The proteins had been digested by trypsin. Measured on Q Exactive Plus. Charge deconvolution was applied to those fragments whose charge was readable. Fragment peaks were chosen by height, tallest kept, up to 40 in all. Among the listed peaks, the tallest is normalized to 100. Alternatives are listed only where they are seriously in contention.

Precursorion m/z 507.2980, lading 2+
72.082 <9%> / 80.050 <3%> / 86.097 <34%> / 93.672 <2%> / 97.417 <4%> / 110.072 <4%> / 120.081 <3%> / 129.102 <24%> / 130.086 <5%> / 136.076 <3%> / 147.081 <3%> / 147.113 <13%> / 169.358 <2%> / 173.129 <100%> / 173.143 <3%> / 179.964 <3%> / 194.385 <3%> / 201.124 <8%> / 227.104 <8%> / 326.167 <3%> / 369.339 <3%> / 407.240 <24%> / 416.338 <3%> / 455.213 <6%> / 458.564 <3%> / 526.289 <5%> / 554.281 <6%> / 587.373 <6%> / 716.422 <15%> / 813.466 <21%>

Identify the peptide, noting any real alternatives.
SIPEVEVLK, 0.99

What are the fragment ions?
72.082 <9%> Imm-V / 80.050 <3%> ? / 86.097 <34%> Imm-L/I / 93.672 <2%> ? / 97.417 <4%> ? / 110.072 <4%> ? / 120.081 <3%> ? / 129.102 <24%> y1-H2O / 130.086 <5%> y1-NH3 / 136.076 <3%> ? / 147.081 <3%> ? / 147.113 <13%> y1 / 169.358 <2%> ? / 173.129 <100%> a2 / 173.143 <3%> ? / 179.964 <3%> ? / 194.385 <3%> ? / 201.124 <8%> b2 / 227.104 <8%> int(PE) / 326.167 <3%> ? / 369.339 <3%> ? / 407.240 <24%> y7(2+) / 416.338 <3%> ? / 455.213 <6%> int(PEVE) / 458.564 <3%> ? / 526.289 <5%> b5 / 554.281 <6%> int(PEVEV) / 587.373 <6%> y5 / 716.422 <15%> y6 / 813.466 <21%> y7

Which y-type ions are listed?
y1, y5, y6 and y7.

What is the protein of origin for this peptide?
Putative dephospho-CoA kinase, CoaE (NVIE_025120, A0A060HTJ2), residues 96 to 104.

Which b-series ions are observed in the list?
b2 and b5.